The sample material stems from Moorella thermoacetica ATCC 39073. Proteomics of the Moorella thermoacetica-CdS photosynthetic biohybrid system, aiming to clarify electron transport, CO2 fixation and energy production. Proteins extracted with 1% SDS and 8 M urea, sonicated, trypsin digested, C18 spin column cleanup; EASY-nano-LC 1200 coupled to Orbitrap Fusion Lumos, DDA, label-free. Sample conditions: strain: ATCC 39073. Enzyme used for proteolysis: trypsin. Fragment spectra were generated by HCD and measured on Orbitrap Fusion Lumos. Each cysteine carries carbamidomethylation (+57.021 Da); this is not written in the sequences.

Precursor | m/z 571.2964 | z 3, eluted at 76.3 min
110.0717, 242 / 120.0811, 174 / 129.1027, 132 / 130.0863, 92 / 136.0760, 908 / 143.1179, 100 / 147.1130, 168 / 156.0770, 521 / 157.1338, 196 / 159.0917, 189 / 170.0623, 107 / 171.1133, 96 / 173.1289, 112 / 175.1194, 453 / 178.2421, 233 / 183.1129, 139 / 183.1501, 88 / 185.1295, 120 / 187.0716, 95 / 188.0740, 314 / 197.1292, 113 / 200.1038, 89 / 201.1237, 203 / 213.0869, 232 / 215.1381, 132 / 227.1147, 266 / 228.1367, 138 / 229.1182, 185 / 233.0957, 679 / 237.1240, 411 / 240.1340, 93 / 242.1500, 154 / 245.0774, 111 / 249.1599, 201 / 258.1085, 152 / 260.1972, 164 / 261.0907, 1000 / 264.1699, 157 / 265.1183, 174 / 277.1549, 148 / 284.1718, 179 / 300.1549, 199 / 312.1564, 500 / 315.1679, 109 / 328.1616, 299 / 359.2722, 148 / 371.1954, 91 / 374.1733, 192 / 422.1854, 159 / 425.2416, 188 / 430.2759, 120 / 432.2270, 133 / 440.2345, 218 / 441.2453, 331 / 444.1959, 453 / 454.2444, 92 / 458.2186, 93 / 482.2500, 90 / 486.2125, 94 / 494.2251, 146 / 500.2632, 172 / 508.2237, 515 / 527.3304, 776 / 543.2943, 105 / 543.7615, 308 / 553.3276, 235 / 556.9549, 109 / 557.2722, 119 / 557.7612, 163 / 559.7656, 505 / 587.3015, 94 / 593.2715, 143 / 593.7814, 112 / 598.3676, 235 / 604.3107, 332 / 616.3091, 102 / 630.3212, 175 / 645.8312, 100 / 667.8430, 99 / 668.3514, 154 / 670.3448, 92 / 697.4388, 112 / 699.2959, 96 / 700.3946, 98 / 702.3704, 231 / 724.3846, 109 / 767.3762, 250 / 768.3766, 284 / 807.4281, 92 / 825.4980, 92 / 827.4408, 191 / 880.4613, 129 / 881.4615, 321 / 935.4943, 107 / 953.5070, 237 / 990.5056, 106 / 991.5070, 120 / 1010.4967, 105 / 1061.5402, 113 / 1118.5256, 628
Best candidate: TYIIATADQVAPAALR plus a calcium ion in place of two protons (+37.947 Da), site not determined (0.75)
Matched peaks: 136.0760 Imm-Y, 527.3304 y5, 175.1194 y1, 237.1240 a2, 598.3676 y6, 265.1183 b2, 264.1699 y5^2+, 430.2759 y4, 697.4388 y7, 724.3846 y14^2+, 667.8430 y13^2+, 825.4980 y8